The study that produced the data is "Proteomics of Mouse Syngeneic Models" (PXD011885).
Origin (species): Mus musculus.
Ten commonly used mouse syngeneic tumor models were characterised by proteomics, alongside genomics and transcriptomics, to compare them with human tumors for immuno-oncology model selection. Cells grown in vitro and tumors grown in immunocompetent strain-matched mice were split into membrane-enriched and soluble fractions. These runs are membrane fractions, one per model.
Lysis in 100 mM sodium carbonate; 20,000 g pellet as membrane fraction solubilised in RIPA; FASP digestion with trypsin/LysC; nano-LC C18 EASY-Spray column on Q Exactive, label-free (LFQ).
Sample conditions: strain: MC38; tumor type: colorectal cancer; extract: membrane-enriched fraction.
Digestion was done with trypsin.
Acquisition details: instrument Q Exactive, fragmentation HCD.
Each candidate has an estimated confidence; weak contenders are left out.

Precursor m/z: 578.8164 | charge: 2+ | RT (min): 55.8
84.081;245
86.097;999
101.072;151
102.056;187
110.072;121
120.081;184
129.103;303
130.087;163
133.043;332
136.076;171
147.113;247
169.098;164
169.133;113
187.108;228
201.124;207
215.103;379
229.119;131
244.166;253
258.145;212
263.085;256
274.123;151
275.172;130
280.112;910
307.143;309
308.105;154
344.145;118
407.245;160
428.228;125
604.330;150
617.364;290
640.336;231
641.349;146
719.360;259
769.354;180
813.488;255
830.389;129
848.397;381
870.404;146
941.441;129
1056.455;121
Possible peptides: {"LDDPVAVQTAK": "90%"}
Mods: none
Error: +4.1 ppm
Protein: Serine/threonine-protein kinase VRK2 (Vrk2, Q8BN21)
Residues: 254-264
Protein's organism: Mus musculus
Precursor neutral mass: 1155.618 Da
Fragment matches: 147.113 [y1], 617.364 [y6], 813.488 [y8], 407.245 [y8 2+], 229.119 [b2], 344.145 [b3], 129.103 [y1-H2O], 130.087 [y1-NH3], 201.124 [a2], 84.081 [K-NH3 immonium], 86.097 [L/I immonium], 101.072 [Q immonium]